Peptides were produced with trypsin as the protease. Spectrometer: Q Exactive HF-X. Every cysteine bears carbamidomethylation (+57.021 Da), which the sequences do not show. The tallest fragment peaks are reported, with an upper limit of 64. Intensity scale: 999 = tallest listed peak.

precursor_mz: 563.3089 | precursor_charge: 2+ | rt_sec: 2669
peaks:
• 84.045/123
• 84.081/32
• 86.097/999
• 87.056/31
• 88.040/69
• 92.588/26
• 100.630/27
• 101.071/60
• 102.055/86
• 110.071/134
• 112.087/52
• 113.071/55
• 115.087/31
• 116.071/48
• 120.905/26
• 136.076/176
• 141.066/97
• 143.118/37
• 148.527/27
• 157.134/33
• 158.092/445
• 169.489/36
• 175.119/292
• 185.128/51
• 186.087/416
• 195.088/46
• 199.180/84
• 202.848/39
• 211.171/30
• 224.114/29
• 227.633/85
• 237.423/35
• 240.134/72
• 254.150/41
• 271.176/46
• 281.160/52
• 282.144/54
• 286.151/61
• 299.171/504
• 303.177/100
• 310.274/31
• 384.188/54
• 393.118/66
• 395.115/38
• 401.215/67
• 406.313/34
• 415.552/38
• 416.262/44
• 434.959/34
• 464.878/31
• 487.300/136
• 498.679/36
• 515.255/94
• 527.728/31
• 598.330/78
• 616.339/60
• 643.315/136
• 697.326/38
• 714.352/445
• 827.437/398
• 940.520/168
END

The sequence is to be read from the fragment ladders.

A precursor at m/z 563.3089 with charge 2+ means a neutral mass of 1124.603 Da.

Series: y; read from: C-terminus; start: water plus a proton (19.018):
y1 175.119: +156.101 = R
y3 401.215: +226.096 = possibly E + P
y4 515.255: +114.040 = N
y5 643.315: +128.060 = Q
y6 714.352: +71.037 = A
y7 827.437: +113.085 = L/I
y8 940.520: +113.083 = L/I
Taking the last y ion from MH+ leaves 185.09 = possibly A + N, or G + Q

b series, N-terminal residue first, counted from a proton (1.007):
b2 186.087: +185.080 = possibly A + N, or G + Q
b3 299.171: +113.084 = L/I

Sequence with mass gaps: <185.080>LLAQN<226.096>R. I and L are not distinguished.

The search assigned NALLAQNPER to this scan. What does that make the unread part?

185.080 Da is NA, whose residues add up to 185.080.
226.096 Da is PE, whose residues add up to 226.095.
Peptide mass: 1124.594 Da (calculated).

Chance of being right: 0.90
Fragment ions: y1 +R = 175.119, y3 +PE = 401.215, y4 +N = 515.255, y5 +Q = 643.315, y6 +A = 714.352, y7 +L = 827.437, y8 +L = 940.520, b2 +NA = 186.087, b3 +L = 299.171, y2-H2O = 286.151, y3-NH3 = 384.188, y6-NH3 = 697.326, b3-H2O = 281.160, b3-NH3 = 282.144, a1 = 87.056, a2 = 158.092, a3 = 271.176, int(AL-CO) = 157.134, int(AL) = 185.128, imm(E-H2O) = 84.045, imm(L/I) = 86.097, imm(Q) = 101.071, imm(E) = 102.055, imm(R-NH3) = 112.087